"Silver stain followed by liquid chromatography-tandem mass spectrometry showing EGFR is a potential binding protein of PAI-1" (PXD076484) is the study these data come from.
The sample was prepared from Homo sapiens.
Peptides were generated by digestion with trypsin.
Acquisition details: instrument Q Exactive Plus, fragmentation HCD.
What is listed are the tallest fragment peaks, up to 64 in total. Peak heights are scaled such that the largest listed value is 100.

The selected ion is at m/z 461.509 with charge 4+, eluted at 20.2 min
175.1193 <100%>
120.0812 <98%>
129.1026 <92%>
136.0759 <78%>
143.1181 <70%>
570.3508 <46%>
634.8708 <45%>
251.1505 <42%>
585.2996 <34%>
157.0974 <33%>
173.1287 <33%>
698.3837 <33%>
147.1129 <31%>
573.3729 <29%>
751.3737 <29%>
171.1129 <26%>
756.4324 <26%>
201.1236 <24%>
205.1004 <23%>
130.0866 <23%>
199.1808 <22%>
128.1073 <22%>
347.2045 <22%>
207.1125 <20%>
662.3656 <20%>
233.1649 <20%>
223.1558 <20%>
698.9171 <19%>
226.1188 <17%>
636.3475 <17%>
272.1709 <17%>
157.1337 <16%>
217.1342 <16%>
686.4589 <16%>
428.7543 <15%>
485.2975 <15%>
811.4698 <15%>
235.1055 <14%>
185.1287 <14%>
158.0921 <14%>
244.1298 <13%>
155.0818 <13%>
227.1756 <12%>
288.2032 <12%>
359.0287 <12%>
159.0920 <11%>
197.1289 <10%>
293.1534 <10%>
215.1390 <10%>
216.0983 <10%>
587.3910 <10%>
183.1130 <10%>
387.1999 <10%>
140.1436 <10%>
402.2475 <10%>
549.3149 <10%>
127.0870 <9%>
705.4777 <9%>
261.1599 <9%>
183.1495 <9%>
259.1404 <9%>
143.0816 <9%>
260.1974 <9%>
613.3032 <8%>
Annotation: 175.1193 -> y(1), 387.1999 -> y(3), 428.7543 -> y(7) 2+, 485.2975 -> y(8) 2+, 570.3508 -> y(10) 2+, 634.8708 -> y(11) 2+, 698.9171 -> y(12) 2+, 756.4324 -> y(13) 2+, 201.1236 -> b(2), 158.0921 -> y(1)-NH3, 613.3032 -> y(5)-NH3, 183.1130 -> b(2)-H2O, 173.1287 -> a(2)
Possible identities: {"VTMDKEGLLLLSRPDR": "very high, 99%"}
Modified residues: none; Molecular formula: C79H139N23O25S; Calculated mass: 1842.0033 Da; Bonds covered: 9 of 15; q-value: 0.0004; Order not shown by the fragments: V1-T2, G7-L8, L10-R13, P14-D15